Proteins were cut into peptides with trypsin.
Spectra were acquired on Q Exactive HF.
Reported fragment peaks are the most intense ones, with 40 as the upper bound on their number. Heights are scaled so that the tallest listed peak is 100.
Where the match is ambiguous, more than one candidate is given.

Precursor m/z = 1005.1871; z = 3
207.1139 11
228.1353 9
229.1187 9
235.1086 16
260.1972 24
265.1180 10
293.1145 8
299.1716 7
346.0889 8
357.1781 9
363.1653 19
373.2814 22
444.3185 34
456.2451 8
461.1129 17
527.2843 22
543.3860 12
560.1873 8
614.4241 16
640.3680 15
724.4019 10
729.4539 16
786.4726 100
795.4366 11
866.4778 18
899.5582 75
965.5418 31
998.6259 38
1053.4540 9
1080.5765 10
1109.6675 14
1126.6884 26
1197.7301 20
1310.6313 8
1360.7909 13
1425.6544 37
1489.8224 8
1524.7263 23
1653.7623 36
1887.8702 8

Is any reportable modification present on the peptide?
No.

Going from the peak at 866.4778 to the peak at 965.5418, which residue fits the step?
Here the gap is 99.0640, a match for valine (V) with its residue mass of 99.0684.

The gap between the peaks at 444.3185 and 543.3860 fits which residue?
The gap equals 99.0675 and corresponds to valine (V), which has a residue mass of 99.0684.

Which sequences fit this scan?
1. ATSITLHAAVDDDDVEYAQVLGDAVALIK	0.99

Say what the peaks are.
{"y8": 786.4726, "y9": 899.5582, "y10": 998.6259, "b14": 1425.6544, "b16": 1653.7623, "y4": 444.3185, "b10": 965.5418, "y11": 1126.6884, "y2": 260.1972, "b15": 1524.7263, "y3": 373.2814, "y12": 1197.7301, "internal YAQ": 363.1653, "b9": 866.4778, "internal DDDD": 461.1129, "y6": 614.4241, "internal YA": 235.1086, "y7": 729.4539, "y11-NH3": 1109.6675, "y13": 1360.7909, "y5": 543.3860, "internal YA-CO": 207.1139, "b8": 795.4366, "b11": 1080.5765, "internal EY-CO": 265.1180, "b7": 724.4019, "internal AAVD": 357.1781, "internal VE": 229.1187, "internal QV": 228.1353, "internal EY": 293.1145, "y14": 1489.8224, "b18": 1887.8702, "b13": 1310.6313, "internal DDD": 346.0889, "b5-H2O": 456.2451, "internal AQV": 299.1716}

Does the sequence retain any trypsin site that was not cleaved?
No.